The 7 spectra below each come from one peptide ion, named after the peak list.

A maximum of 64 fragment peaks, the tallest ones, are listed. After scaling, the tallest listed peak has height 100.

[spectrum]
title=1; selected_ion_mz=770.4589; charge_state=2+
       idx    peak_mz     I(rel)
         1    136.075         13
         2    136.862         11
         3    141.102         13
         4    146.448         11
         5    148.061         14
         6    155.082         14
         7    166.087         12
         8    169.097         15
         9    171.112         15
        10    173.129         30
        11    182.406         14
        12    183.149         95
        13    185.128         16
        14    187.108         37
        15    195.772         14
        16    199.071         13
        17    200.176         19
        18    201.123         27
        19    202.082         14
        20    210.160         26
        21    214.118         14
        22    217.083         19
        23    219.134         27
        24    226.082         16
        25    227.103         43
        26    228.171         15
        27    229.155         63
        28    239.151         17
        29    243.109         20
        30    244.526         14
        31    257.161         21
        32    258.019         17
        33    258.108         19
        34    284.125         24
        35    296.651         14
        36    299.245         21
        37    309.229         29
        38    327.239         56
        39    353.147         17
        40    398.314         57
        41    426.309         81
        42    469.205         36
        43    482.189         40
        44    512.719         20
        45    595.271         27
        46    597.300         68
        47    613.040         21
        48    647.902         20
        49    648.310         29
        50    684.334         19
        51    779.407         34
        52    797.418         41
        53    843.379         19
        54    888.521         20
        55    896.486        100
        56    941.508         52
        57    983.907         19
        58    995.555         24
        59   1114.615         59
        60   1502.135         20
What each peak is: 219.13 = y2 +SL, 888.52 = y8, 1114.62 = y10 +PE, 228.17 = b2 +KV, 327.24 = b3 +V, 426.31 = b4 +V, 201.12 = y2-H2O, 210.16 = b2-H2O, 309.23 = b3-H2O, 200.18 = a2, 299.25 = a3, 398.31 = a4, 469.21 = int PENQ, 597.30 = int PENQK, 684.33 = int PENQKS
Rank 1: KVVVPENQKSIVSL (confidence 90%)
From protein: Vitellogenin-2 (vit-2, P05690); Neutral mass: 1538.903 Da

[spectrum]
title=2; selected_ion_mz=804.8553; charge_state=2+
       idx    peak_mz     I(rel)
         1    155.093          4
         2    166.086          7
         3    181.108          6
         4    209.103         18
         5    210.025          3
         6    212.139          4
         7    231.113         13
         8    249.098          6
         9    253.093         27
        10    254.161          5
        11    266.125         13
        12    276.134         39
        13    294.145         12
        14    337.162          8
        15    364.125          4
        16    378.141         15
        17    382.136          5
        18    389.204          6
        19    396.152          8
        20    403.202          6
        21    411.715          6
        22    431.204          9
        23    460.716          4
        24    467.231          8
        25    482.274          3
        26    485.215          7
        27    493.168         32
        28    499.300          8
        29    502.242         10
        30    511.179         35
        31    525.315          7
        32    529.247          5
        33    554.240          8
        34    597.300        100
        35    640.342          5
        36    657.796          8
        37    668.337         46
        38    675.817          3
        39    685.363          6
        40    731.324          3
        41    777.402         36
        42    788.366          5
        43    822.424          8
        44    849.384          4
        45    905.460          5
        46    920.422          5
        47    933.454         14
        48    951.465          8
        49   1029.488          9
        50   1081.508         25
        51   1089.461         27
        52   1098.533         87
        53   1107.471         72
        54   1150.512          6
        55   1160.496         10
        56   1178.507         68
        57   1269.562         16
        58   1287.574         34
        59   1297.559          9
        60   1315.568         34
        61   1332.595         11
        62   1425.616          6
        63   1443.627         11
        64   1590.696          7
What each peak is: 166.09 = y1 +F, 294.15 = y2 +Q, 431.20 = y3 +H, 502.24 = y4 +A, 1098.53 = y9, 675.82 = y11++ +HD, 396.15 = b3 +EEH, 511.18 = b4 +D, 1107.47 = b9, 554.24 = b9++, 1178.51 = b10 +A, 1315.57 = b11 +H, 1443.63 = b12 +Q, 276.13 = y2-H2O, 485.22 = y4-NH3, 1081.51 = y9-NH3, 731.32 = y12-H2O++, 378.14 = b3-H2O, 493.17 = b4-H2O, 1089.46 = b9-H2O, 1160.50 = b10-H2O, 1297.56 = b11-H2O, 1425.62 = b12-H2O, 1150.51 = a10, 1287.57 = a11, 181.11 = int AH-CO, 209.10 = int AH, 253.09 = int HD, 254.16 = int PR, 266.13 = int HQ, 337.16 = int AHQ, 364.13 = int EHD-H2O, 382.14 = int EHD, 482.27 = int PREV, 597.30 = int PREVD, 668.34 = int PREVDA
Rank 1: EEHDPREVDAHQF (confidence 99%)
From protein: Succinate--CoA ligase [GDP-forming] subunit beta, mitochondrial (sucg-1, P53589); Neutral mass: 1607.696 Da

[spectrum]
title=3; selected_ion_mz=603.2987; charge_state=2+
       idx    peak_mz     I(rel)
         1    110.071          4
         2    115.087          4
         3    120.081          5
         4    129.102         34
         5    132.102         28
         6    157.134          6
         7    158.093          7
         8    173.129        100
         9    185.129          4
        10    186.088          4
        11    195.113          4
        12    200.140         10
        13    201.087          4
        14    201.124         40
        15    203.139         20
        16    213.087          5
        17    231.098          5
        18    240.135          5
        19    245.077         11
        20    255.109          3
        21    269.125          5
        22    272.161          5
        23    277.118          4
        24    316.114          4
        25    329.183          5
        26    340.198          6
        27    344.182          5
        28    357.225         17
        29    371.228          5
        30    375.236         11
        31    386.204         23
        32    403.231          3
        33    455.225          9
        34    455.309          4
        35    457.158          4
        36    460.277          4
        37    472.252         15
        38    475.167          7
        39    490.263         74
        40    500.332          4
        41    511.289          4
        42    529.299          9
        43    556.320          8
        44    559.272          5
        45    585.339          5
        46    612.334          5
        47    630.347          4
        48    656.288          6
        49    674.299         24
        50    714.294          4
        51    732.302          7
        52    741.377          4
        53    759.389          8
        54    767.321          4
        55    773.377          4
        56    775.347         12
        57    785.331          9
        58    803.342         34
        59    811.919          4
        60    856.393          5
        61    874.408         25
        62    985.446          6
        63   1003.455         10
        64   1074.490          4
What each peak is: 132.10 = y1 +L, 203.14 = y2 +A, 201.12 = b2 +TV, 272.16 = b3 +A, 529.30 = b5 +KE, 630.35 = b6 +T, 759.39 = b7 +E, 1003.46 = b9 +DE, 1074.49 = b10 +A, 185.13 = y2-H2O, 511.29 = b5-H2O, 612.33 = b6-H2O, 741.38 = b7-H2O, 985.45 = b9-H2O, 173.13 = a2, 316.11 = int DEA, 329.18 = int AKE, 475.17 = int ETED
Rank 1: TVAKETEDEAL (confidence 99%)
From protein: Chromo domain-containing protein (cec-7, Q9XWW0); Neutral mass: 1204.583 Da

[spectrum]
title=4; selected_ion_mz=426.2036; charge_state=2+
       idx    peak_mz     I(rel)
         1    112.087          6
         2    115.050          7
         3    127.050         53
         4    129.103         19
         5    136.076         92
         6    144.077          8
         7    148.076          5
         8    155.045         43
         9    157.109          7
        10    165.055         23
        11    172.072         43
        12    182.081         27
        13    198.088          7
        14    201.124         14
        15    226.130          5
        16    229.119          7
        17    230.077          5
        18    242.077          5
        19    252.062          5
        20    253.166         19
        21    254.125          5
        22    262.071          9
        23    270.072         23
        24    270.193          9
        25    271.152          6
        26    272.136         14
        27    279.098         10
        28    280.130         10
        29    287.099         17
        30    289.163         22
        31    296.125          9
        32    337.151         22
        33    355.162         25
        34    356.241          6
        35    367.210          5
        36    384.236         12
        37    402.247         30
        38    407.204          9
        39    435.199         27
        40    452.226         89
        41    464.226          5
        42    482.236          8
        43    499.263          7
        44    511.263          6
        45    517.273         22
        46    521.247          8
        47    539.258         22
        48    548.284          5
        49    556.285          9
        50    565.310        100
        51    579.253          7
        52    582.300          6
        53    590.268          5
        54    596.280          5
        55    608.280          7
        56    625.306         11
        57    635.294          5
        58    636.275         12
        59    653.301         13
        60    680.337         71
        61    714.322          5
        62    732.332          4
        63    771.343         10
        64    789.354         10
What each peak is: 182.08 = y1 +Y, 296.13 = y2 +N, 452.23 = y3 +R, 565.31 = y4 +L, 680.34 = y5 +D, 172.07 = b2 +GN, 287.10 = b3 +D, 556.29 = b5 +LR, 279.10 = y2-NH3, 435.20 = y3-NH3, 548.28 = y4-NH3, 155.05 = b2-NH3, 270.07 = b3-NH3, 539.26 = b5-NH3, 653.30 = b6-NH3, 144.08 = a2, 201.12 = int DL-CO, 229.12 = int DL, 230.08 = int ND, 270.19 = int LR, 271.15 = int RN, 384.24 = int LRN, 499.26 = int NDLR, 112.09 = immonium R-NH3, 136.08 = immonium Y
Rank 1: GNDLRNY (confidence 99%)
From protein: NADH dehydrogenase [ubiquinone] 1 alpha subcomplex subunit 10, mitochondrial (nuo-4, Q21233); Neutral mass: 850.393 Da

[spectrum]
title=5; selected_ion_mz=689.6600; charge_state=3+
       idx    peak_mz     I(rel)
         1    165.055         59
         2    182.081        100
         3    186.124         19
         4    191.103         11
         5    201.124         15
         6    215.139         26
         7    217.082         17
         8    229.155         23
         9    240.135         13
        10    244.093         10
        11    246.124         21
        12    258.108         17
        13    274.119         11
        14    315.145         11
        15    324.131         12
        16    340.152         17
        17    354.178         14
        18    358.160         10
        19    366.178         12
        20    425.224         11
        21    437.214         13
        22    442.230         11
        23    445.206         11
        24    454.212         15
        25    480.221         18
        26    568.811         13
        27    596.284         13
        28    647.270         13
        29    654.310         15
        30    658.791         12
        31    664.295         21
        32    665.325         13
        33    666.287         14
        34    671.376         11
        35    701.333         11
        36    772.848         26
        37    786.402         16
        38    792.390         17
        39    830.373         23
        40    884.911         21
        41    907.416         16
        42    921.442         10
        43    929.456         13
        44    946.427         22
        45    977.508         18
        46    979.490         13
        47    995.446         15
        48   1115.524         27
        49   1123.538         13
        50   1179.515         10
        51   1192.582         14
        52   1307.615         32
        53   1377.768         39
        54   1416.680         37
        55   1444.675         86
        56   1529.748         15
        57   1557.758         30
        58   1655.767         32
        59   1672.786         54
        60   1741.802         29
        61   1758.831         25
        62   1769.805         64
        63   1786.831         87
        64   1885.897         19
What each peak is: 182.08 = y1 +Y, 946.43 = y8, 664.30 = b5, 792.39 = b6 +K, 907.42 = b7 +D, 454.21 = b7++, 1192.58 = b10 +TLA, 1307.62 = b11 +D, 654.31 = b11++, 1444.68 = b12 +H, 1557.76 = b13 +L, 1672.79 = b14 +D, 1786.83 = b15 +N, 1885.90 = b16 +V, 647.27 = b5-NH3, 445.21 = b7-H2O++, 1655.77 = b14-NH3, 1769.81 = b15-NH3, 884.91 = b15-H2O++, 1416.68 = a12, 1758.83 = a15, 215.14 = int TL, 217.08 = int DT, 244.09 = int EN, 324.13 = int ADH, 366.18 = int DHL, 437.21 = int LADH, 442.23 = int LDNV, 480.22 = int HLDN
Rank 1: KYENEKDTLADHLDNVY (confidence 99%)
From protein: UDP-glucuronosyltransferase (ugt-22, Q9U3Q6); Neutral mass: 2065.958 Da

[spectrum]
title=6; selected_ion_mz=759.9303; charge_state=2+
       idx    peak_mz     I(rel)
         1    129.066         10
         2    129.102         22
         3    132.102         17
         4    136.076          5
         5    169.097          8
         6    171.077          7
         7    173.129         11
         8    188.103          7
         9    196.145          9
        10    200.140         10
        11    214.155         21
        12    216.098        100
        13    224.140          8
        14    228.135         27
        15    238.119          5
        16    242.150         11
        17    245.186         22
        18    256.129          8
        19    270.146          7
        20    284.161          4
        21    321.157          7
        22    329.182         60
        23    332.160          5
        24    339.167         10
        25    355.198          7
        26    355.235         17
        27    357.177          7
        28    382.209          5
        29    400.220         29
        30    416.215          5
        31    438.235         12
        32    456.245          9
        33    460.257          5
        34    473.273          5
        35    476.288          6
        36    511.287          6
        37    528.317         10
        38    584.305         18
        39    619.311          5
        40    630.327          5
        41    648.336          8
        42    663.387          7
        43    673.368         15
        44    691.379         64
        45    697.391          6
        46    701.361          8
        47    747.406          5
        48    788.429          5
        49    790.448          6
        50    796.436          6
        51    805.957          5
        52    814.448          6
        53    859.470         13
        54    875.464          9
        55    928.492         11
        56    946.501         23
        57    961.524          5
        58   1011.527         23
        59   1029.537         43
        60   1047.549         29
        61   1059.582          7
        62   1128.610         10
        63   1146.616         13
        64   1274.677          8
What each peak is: 132.10 = y1 +L, 245.19 = y2 +I, 216.10 = b2 +TN, 329.18 = b3 +L, 400.22 = b4 +A, 528.32 = b5 +K, 691.38 = b6 +Y, 788.43 = b7 +P, 859.47 = b8 +A, 946.50 = b9 +S, 1047.55 = b10 +T, 1146.62 = b11 +V, 1274.68 = b12 +Q, 355.24 = y3-H2O, 382.21 = b4-H2O, 511.29 = b5-NH3, 673.37 = b6-H2O, 928.49 = b9-H2O, 1029.54 = b10-H2O, 1128.61 = b11-H2O, 188.10 = a2, 663.39 = a6, 169.10 = int PA, 200.14 = int AK, 214.16 = int QI-CO, 228.14 = int NL, 238.12 = int PAS-H2O, 242.15 = int QI, 256.13 = int PAS, 332.16 = int YPA, 357.18 = int PAST, 416.22 = int STVQ, 456.25 = int PASTV, 460.26 = int AKYP, 476.29 = int LAKY, 584.31 = int PASTVQ, 136.08 = immonium Y
Rank 1: TNLAKYPASTVQIL (confidence 99%)
From protein: Nucleolar protein 56 (nol-56, Q21276); Neutral mass: 1517.846 Da

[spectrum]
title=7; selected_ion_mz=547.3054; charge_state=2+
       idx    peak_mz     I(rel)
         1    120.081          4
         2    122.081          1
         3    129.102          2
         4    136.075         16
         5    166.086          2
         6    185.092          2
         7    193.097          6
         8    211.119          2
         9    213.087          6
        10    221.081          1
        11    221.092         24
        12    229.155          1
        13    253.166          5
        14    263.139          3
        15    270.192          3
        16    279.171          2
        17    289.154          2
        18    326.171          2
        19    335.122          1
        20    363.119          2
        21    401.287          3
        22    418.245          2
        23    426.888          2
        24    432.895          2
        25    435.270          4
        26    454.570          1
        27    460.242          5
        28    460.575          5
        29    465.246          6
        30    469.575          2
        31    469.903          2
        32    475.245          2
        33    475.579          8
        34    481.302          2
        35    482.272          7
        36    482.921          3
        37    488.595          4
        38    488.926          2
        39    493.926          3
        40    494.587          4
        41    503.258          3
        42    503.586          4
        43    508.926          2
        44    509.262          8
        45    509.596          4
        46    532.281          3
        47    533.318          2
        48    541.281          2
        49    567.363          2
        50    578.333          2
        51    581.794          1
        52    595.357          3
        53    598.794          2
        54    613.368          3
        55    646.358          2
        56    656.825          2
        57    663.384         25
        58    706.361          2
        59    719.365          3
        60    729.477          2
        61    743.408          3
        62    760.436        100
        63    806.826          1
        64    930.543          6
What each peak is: 166.09 = y1 +F, 279.17 = y2 +L, 435.27 = y3 +R, 663.38 = y5 +DI, 760.44 = y6 +P, 930.54 = y8 +GI, 221.09 = b2 +YG, 418.25 = y3-NH3, 646.36 = y5-NH3, 743.41 = y6-NH3, 193.10 = a2, 185.09 = int PD-CO, 213.09 = int PD, 270.19 = int IR, 326.17 = int IPD, 482.27 = int PDIR, 595.36 = int PDIRL, 120.08 = immonium F, 136.08 = immonium Y
Rank 1: YGIPDIRLF (confidence 99%)
From protein: phenylalanine--tRNA ligase (fars-2, G5ECI8); Neutral mass: 1092.596 Da

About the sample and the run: organism=Caenorhabditis elegans. Cleavage enzyme: chymotrypsin.